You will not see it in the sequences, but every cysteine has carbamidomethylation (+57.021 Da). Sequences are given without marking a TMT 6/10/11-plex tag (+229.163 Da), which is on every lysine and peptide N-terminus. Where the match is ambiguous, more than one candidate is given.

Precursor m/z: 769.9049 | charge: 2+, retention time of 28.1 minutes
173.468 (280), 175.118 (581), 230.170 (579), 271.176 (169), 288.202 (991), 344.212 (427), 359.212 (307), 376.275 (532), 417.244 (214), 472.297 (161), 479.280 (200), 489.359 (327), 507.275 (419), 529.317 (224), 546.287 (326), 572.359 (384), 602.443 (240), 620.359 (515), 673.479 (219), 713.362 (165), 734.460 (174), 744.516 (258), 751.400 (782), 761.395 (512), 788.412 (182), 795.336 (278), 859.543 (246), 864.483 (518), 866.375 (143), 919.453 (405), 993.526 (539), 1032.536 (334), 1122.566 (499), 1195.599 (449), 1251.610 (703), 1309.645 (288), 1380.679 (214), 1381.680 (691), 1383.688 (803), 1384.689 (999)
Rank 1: NYLMLEEEIR [confident, 99%]
Modifications: only the fixed ones
Precursor error: -3.9 ppm
Intensity explained: 57%
Bonds covered: 9 of 9
Protein: Mitochondrial import inner membrane translocase subunit TIM50 (CTHT_0074700, G0SI68)
Protein's organism: Chaetomium thermophilum
Neutral mass: 1537.795 Da
Order not fixed by the main ion series: none
Peak assignments: 175.118 (y1+ +R), 288.202 (y2+ +I), 417.244 (y3+ +E), 546.287 (y4+ +E), 788.412 (y6+ +LE), 919.453 (y7+ +M), 1032.536 (y8+ +L), 1195.599 (y9+ +Y), 344.212 (b1+ +N), 507.275 (b2+ +Y), 620.359 (b3+ +L), 751.400 (b4+ +M), 864.483 (b5+ +L), 993.526 (b6+ +E), 1122.566 (b7+ +E), 1251.610 (b8+ +E), 271.176 (y2-NH3+), 479.280 (a2+), 761.395 (prec-NH3++), 230.170 (intact tag)

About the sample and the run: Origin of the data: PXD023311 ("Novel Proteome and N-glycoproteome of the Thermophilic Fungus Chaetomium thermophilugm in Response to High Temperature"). Material from Thermochaetoides thermophila was analysed. Sample conditions: strain: CGMCC 3.17990; material: mycelium; medium: CCM medium; time: 3 days growth; temperature: 30, 50 and 55 °C mixed in one TMT set; fraction: 8. The protease here was trypsin. Fragmentation by HCD; spectra measured on Q Exactive Plus.